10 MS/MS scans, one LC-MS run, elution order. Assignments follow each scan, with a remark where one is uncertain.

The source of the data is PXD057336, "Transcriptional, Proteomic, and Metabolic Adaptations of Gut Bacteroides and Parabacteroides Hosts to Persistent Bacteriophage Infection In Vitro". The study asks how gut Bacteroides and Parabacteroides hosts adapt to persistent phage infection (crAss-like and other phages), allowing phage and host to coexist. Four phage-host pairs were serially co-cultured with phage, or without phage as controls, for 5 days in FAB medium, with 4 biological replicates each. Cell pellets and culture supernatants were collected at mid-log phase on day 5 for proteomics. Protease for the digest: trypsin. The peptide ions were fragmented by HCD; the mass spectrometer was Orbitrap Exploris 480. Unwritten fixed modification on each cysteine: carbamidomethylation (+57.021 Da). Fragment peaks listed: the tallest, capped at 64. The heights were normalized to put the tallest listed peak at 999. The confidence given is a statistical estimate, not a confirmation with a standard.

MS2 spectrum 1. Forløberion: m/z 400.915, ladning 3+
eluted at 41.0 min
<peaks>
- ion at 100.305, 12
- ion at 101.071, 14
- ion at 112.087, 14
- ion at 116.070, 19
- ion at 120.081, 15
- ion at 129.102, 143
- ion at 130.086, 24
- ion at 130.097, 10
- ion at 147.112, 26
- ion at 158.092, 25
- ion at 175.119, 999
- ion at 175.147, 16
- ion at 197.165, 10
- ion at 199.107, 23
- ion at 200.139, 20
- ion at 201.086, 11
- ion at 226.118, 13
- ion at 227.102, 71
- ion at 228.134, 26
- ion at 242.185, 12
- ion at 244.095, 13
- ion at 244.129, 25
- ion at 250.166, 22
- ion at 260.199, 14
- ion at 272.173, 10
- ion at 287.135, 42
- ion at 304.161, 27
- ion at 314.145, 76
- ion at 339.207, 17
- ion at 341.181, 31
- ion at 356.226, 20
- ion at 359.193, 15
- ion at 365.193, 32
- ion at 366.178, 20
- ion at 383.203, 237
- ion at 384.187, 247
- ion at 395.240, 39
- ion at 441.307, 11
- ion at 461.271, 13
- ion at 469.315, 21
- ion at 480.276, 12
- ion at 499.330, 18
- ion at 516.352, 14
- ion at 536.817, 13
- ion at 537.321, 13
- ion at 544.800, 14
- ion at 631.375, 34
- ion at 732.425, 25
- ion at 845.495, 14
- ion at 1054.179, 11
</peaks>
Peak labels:
y1 +K	147.112
y4 +QLK	516.352
y5 +D	631.375
y6 +T	732.425
y7 +L	845.495
y8^2 +N	480.276
y9^2 +I	536.817
b2 +KI	242.185
b3 +N	356.226
b4 +L	469.315
y1-H2O	129.102
y1-NH3	130.086
y4-NH3	499.330
y4-NH3^2	250.166
b3-NH3	339.207
parent-NH3^3	395.240
imm Q	101.071
y9^2 M+1	537.321
Assignment: KINLTDQLKK
P(correct): 90%
Mods: none | Elemental formula: C53H97N15O16 | Cleavages seen: 7 of 9

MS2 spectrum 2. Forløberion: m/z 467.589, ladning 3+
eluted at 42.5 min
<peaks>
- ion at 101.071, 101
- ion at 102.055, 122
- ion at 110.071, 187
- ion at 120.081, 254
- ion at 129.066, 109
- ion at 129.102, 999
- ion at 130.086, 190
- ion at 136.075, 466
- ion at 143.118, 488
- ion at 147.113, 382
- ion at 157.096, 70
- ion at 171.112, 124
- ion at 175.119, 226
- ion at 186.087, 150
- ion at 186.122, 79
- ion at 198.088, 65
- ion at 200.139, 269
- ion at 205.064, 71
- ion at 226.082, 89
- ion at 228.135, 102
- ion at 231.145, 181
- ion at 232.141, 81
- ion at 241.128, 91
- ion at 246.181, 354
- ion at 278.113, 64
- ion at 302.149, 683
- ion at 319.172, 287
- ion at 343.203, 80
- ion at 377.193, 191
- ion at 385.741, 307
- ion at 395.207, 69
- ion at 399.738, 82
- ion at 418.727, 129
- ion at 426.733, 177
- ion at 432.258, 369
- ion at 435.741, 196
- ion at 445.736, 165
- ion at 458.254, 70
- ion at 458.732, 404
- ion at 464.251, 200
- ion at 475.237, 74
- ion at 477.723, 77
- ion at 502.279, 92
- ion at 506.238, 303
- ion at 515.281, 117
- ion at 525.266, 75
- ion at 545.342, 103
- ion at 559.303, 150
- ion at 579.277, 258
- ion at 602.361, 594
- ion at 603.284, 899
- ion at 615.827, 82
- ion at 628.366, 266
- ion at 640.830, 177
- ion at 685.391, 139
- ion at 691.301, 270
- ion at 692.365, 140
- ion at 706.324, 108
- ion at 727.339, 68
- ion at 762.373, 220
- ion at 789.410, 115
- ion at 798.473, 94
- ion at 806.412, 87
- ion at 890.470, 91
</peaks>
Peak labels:
y1 +R	175.119
y3 +MA	377.193
y4 +E	506.238
y5 +P	603.284
y5^2	302.149
y10^2	615.827
b2 +GL	171.112
b6	685.391
b6^2	343.203
b7 +L	798.473
b7^2	399.738
a2	143.118
KKEE internal	515.281
imm E	102.055
Assignment: GLKKEELPEMAR
P(correct): 99%
Mods: none | Elemental formula: C60H105N17O19S | Cleavages seen: 6 of 11

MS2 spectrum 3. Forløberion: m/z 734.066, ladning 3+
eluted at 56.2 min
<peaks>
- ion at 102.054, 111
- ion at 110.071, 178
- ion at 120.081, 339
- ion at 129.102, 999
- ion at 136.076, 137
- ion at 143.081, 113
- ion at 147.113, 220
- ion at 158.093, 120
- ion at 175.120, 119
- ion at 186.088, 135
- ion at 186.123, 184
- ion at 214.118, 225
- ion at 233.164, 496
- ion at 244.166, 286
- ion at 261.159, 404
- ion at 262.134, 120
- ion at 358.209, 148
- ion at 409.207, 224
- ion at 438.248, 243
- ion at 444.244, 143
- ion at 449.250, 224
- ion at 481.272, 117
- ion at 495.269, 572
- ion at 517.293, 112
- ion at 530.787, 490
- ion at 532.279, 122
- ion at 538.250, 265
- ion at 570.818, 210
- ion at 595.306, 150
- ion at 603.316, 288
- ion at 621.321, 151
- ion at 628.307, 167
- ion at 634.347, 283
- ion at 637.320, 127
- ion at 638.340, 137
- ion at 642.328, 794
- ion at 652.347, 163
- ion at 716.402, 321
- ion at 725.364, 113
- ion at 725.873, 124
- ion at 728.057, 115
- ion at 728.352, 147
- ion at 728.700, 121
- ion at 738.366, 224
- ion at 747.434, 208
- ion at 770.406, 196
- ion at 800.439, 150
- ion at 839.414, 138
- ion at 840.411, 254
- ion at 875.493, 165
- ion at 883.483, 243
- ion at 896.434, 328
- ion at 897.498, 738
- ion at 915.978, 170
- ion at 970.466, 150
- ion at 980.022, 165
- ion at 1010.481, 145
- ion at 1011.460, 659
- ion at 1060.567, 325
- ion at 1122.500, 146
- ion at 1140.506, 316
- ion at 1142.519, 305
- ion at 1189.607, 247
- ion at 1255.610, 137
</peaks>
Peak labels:
y1 +K	147.113
y2 +P	244.166
y3 +N	358.209
y7	800.439
y8 +P	897.498
y8^2	449.250
y9 +Y	1060.567
y9^2	530.787
y10 +E	1189.607
y10^2	595.306
y16^2	915.978
y17^2 +K	980.022
b2 +AA	143.081
b8	770.406
b9 +I	883.483
b11^2 +KE	570.818
b12^2 +Y	652.347
y1-H2O	129.102
parent-H2O^3	728.057
imm E	102.054
imm Y	136.076
Assignment: AAVKDGEVIKEYPTEVINPK
P(correct): 99%
Mods: none | Elemental formula: C99H162N24O32 | Cleavages seen: 12 of 19
Probable second peptide in the scan: LFVHHIQNAENGTTVEFDK (3+, m/z 733.70): b2 261.159, y3 409.207, y4 538.250, b5 634.347, y5 637.320, y6 738.366, y7 839.414, b7 875.493, y8 896.434, y9 1010.481

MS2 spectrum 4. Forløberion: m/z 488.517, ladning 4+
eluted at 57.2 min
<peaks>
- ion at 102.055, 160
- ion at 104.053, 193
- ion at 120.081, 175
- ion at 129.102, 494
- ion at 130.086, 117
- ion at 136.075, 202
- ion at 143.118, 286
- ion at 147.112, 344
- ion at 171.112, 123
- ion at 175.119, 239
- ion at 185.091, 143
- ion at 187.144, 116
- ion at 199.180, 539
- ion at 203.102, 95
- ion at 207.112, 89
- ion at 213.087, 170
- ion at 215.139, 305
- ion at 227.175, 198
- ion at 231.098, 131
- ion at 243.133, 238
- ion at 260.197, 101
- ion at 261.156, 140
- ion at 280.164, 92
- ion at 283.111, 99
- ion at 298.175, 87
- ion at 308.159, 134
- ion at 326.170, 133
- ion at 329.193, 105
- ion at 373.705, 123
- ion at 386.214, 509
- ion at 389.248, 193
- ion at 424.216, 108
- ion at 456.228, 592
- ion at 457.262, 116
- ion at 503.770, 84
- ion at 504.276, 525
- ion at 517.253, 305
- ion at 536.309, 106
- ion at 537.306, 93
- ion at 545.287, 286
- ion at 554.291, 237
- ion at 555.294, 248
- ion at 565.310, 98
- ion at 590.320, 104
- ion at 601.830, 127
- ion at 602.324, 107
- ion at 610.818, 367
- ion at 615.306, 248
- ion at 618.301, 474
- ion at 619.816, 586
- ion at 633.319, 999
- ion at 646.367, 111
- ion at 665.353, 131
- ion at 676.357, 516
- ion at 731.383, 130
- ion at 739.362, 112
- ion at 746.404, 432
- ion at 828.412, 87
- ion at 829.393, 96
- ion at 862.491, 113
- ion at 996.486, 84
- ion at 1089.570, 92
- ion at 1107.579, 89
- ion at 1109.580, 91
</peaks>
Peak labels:
y1 +R	175.119
y3 +PG	329.193
y4 +G	386.214
y5 +M	517.253
y6 +T	618.301
y7 +L	731.383
b5	565.310
b10^2	503.770
b11 +T	1107.579
b11^2	554.291
b11-H2O	1089.570
b11-H2O^2	545.287
b12-H2O^2	601.830
b12-NH3^2	602.324
imm M	104.053
Assignment: LKDAHPGSTVTILTMGPGR
P(correct): 99%
Mods: none | Elemental formula: C84H143N25O26S | Cleavages seen: 9 of 18
Probable second peptide in the scan: ILELEKDSIYNK (3+, m/z 488.94): y1 147.112, b2 227.175, y2 261.156, y3 424.216, y4 537.306, y6 739.362, y9 1109.580

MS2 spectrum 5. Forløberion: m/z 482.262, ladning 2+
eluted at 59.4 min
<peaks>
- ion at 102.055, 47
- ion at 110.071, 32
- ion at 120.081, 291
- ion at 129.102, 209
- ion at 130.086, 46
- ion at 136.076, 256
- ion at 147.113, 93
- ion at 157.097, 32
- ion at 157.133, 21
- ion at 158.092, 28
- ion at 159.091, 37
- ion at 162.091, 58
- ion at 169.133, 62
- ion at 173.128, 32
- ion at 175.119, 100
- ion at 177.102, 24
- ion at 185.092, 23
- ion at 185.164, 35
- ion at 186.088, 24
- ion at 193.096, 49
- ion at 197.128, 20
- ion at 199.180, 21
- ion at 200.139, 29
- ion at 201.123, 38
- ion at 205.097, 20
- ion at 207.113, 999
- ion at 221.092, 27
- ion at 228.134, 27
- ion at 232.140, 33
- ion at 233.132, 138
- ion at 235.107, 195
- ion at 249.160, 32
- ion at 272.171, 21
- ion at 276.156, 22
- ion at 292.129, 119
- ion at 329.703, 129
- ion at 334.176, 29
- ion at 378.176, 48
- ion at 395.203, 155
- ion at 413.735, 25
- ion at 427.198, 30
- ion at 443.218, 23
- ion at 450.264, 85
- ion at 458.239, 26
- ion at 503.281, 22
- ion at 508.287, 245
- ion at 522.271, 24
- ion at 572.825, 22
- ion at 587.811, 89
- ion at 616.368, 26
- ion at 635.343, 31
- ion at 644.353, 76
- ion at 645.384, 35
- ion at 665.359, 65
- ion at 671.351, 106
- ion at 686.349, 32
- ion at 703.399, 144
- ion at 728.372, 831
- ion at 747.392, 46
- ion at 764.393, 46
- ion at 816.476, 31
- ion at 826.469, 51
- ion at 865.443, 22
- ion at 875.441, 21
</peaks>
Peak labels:
y1 +K	147.113
y2 +E	276.156
y4 +NI	503.281
y5 +L	616.368
y6 +S	703.399
y7 +I	816.476
y1-H2O	129.102
y1-NH3	130.086
b2-CH4SO	197.128
b6-NH3	671.351
a2	233.132
parent-CH4SO^2	450.264
imm E	102.055
Assignment: M(ox)ISLNIEK
P(correct): 90%
Mods: oxidation on M1 | Elemental formula: C41H74N10O14S | Cleavages seen: 6 of 7
Probable second peptide in the scan: SFGYIYGR (2+, m/z 481.74): y1 175.119, y2 232.140, b2 235.107, b3 292.129, y3 395.203, y4 508.287, y6 728.372, y7 875.441

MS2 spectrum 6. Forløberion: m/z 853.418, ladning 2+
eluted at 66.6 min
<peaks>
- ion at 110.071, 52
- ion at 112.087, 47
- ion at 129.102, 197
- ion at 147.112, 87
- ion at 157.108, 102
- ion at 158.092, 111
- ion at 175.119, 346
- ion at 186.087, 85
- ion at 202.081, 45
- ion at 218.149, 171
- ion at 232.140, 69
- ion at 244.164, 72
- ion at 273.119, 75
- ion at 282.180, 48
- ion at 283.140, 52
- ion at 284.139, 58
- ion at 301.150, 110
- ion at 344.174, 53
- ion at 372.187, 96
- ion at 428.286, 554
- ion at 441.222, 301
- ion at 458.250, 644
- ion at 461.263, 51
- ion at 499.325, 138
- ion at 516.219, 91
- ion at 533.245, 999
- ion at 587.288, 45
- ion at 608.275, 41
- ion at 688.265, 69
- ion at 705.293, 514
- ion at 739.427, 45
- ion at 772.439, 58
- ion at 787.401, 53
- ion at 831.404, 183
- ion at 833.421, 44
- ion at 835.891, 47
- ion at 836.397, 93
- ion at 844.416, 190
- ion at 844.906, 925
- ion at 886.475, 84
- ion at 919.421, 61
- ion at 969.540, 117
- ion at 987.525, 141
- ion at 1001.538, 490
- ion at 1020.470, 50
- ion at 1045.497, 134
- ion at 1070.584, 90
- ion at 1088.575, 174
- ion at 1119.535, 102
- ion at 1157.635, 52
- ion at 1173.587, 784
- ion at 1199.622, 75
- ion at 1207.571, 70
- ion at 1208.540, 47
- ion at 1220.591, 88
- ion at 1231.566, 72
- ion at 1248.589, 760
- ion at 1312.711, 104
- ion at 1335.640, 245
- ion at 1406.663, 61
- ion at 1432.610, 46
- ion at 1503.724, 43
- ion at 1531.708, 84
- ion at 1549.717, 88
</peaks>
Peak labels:
y1 +R	175.119
y3 +PW	458.250
y4 +E	587.288
y6 +TV	787.401
y8 +TI	1001.538
y10 +GD	1173.587
y13 +FND	1549.717
b4	533.245
b6 +GD	705.293
b8 +TI	919.421
b9 +T	1020.470
b10 +V	1119.535
b11 +E	1248.589
b13 +PW	1531.708
y1-H2O	157.108
y1-NH3	158.092
y2-NH3	344.174
y3-NH3	441.222
b4-NH3	516.219
b6-NH3	688.265
b11-NH3	1231.566
a11	1220.591
a13	1503.724
parent-H2O^2	844.416
parent-NH3^2	844.906
PW internal	284.139
imm R-NH3	112.087
Assignment: RFNDGDTITVEPWR
P(correct): 99%
Mods: none | Elemental formula: C75H112N22O24 | Cleavages seen: 8 of 13

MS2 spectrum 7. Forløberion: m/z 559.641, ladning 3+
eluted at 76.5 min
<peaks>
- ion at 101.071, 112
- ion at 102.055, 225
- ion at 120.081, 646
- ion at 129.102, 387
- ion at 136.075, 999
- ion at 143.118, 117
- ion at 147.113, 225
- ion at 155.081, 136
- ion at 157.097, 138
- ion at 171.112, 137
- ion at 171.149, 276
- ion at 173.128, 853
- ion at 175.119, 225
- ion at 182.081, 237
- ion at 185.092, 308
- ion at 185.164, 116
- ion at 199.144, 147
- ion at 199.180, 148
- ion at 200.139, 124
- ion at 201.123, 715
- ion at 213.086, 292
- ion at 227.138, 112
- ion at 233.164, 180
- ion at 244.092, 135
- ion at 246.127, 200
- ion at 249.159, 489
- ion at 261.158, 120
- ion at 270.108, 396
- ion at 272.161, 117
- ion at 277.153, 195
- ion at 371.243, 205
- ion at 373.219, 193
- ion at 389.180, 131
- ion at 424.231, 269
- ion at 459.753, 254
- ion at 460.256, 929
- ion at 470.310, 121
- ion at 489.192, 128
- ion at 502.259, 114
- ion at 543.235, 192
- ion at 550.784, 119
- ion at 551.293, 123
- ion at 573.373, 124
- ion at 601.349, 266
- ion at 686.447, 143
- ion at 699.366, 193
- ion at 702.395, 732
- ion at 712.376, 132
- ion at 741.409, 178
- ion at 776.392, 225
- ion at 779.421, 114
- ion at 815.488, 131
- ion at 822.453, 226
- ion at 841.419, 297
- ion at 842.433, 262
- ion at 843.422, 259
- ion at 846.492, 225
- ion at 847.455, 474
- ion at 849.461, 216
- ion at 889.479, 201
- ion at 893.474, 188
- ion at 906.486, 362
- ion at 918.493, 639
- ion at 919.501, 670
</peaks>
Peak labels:
y1 +K	147.113
y6	686.447
y7 +E	815.488
b7	699.366
y1-H2O	129.102
b5-H2O^2	277.153
imm E	102.055
imm Y	136.075
Assignment: KEIEAAGYELALLEK
P(correct): 90%
Mods: none | Elemental formula: C76H125N17O25 | Cleavages seen: 4 of 14
Probable second peptide in the scan: DPGFTMVPVR (2+, m/z 559.78): y1 175.119, b2 213.086, b3 270.108, y3 371.243, y4 470.310, y5 601.349, y6 702.395, y7 849.461, y8 906.486

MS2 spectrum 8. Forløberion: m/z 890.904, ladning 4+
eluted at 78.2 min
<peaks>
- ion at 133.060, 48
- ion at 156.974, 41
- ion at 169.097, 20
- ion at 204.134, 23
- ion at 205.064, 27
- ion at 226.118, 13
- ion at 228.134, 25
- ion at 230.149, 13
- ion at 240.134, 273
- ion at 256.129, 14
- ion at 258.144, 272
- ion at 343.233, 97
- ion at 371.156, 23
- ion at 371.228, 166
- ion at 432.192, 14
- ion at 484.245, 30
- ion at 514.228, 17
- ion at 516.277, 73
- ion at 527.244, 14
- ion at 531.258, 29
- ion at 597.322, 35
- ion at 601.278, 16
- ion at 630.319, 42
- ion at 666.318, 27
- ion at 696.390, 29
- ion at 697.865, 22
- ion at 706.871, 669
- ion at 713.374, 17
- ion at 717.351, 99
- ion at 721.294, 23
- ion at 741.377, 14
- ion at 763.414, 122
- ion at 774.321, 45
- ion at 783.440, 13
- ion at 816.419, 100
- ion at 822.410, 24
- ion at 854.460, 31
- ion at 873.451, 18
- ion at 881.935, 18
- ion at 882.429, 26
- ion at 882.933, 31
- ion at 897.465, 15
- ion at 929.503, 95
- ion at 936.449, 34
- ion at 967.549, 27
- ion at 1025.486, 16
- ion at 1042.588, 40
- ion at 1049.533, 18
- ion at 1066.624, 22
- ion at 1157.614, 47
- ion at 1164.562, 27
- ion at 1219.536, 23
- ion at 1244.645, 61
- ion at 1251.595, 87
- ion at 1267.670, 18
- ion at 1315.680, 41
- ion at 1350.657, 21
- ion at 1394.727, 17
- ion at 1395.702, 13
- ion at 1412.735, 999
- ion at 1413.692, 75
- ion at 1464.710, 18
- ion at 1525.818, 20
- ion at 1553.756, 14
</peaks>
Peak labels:
y1 +N	133.060
y8	774.321
b6	721.294
b12	1219.536
Assignment: TNPYNMPTGTAAPQTEAPATTETPATTAPAAEDSAN
P(correct): 60%
Probable second peptide in the scan: GM(ox)LNVSDLNGVNTFER (2+, m/z 891.42): b2 205.064, b4 432.192, b5 531.258, y5 666.318, y7 822.410, y8 936.449, y9 1049.533, y10 1164.562, y11 1251.595, y12 1350.657, y13 1464.710

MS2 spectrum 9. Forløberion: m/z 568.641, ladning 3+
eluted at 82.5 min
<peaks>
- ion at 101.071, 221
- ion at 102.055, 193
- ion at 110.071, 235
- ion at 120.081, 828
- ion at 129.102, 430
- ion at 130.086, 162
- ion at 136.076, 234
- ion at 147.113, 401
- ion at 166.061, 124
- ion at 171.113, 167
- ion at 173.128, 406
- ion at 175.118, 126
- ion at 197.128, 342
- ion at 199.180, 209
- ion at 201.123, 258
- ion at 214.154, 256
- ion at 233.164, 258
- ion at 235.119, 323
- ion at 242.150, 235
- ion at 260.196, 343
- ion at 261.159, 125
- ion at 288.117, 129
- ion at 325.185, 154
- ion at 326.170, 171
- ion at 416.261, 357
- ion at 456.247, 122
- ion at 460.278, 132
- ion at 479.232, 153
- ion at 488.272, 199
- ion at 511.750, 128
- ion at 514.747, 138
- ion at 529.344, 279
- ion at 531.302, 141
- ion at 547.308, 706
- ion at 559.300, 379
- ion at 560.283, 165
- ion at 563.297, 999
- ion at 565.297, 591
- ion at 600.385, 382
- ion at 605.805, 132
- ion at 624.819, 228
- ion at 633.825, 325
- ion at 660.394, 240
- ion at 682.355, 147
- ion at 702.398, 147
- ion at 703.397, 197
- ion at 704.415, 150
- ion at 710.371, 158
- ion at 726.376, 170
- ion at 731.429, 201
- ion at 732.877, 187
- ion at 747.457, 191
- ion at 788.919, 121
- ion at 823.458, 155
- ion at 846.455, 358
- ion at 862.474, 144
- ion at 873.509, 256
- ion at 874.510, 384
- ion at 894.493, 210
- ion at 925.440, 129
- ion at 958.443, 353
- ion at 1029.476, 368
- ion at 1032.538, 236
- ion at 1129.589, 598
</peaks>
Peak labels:
y1 +R	175.118
y4 +GLA	416.261
y5 +I	529.344
y6 +A	600.385
y7 +F	747.457
b2 +TV	201.123
a2	173.128
imm Q	101.071
imm E	102.055
imm F	120.081
Assignment: TVGEQLSNQFAIGLAR
P(correct): 90%
Mods: none | Elemental formula: C74H122N22O24 | Cleavages seen: 6 of 15
Probable second peptide in the scan: QLTPHPWDALSAELK (3+, m/z 569.30): y1 147.113, b2 242.150, y2 260.196, y4 460.278, y5 547.308, y6 660.394, y7 731.429, y8 846.455, y9 1032.538, y10 1129.589

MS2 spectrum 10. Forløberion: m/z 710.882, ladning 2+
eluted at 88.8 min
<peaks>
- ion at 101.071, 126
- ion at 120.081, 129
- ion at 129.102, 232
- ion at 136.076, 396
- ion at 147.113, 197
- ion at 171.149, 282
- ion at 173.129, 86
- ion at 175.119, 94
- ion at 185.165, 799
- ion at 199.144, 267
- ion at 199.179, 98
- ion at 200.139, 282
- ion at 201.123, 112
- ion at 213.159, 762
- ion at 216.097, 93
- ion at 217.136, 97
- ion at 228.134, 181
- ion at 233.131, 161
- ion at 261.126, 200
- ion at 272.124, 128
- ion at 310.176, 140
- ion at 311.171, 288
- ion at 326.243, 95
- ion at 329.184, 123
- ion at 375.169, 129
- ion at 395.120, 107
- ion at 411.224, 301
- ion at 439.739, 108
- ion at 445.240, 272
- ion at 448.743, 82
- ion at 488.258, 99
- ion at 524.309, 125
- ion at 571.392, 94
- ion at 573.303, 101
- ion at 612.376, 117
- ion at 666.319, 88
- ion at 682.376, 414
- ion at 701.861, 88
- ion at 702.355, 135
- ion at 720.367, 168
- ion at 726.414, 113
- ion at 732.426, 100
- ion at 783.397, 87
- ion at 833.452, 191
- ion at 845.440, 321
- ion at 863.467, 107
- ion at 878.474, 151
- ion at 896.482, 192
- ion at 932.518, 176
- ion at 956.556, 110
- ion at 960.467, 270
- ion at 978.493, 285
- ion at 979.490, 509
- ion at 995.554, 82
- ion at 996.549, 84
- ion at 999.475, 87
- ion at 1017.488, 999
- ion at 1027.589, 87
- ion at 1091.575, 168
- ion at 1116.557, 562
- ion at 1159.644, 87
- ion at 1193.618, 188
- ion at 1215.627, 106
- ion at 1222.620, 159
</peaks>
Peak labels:
y1 +K	147.113
y8	732.426
y9 +M	863.467
y10 +D	978.493
y11 +L	1091.575
y12 +M	1222.620
b2 +VV	199.144
y1-H2O	129.102
a2	171.149
Assignment: VVMLDMASVVAGTK
P(correct): 90%
Mods: none | Elemental formula: C61H109N15O19S2 | Cleavages seen: 6 of 13
Probable second peptide in the scan: IVISQANSTVVGDYGTITYK (3+, m/z 710.38): b2 213.159, y2 310.176, b3 326.243, y3 411.224, y4 524.309, b6 612.376, y6 682.376, b7 726.414, y7 845.440, y8 960.467, y9 1017.488, y10 1116.557, y11 1215.627